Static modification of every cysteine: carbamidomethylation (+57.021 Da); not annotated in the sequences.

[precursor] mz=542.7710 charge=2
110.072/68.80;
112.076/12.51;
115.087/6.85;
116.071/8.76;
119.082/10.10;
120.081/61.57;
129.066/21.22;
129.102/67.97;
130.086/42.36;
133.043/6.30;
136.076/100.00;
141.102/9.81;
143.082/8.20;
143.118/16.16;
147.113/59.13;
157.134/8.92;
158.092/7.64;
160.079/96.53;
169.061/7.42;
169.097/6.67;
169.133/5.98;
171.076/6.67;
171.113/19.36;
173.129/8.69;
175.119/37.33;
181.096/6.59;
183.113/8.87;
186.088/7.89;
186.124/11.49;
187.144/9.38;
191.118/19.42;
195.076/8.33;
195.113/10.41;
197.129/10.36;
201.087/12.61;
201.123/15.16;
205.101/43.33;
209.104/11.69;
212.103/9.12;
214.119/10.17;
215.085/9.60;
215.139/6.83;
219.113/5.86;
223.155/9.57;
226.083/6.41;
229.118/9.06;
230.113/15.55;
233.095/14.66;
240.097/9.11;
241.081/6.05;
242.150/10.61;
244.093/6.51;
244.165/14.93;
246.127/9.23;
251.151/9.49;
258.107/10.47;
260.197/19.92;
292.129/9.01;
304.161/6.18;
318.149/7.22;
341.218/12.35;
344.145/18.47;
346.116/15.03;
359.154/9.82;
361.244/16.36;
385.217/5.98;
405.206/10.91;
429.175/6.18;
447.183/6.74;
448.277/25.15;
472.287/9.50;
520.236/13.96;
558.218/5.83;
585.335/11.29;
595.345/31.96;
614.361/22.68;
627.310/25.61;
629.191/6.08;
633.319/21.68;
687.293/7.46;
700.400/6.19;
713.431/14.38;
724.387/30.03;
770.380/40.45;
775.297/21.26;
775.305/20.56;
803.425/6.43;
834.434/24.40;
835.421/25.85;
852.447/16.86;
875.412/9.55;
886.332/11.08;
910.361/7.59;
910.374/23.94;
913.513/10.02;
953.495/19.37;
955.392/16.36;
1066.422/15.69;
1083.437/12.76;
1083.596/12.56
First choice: MTQEFSTLK [secure, 99%]
Modified residues: none; Chemical formula: C47H77N11O16S; Theoretical neutral mass: 1083.5270 Da; Share of listed intensity explained: 30%; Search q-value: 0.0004; Order taken from the database: none
Peak annotations: 129.102 y1-H2O, 120.081 immonium F, 147.113 y1, 205.101 a2, 130.086 y1-NH3, 595.345 y5, 724.387 y6, 835.421 y7-NH3, 448.277 y4, 834.434 y7-H2O, 260.197 y2, 953.495 y8, 852.447 y7, 361.244 y3, 233.095 b2, 359.154 internal TQE, 215.085 b2-H2O

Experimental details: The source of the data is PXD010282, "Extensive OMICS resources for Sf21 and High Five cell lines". The study covers Spodoptera frugiperda and Trichoplusia ni. Sample conditions: strain: Sf21; material: cells; extract: tryptic peptides, high pH reversed-phase prefractionated; method: MaxQuant Andromeda peak list, HCD FTMS. The protease here was trypsin. These are deconvoluted peaks, so an ion of higher charge, the precursor included, can appear at its 1+ m/z.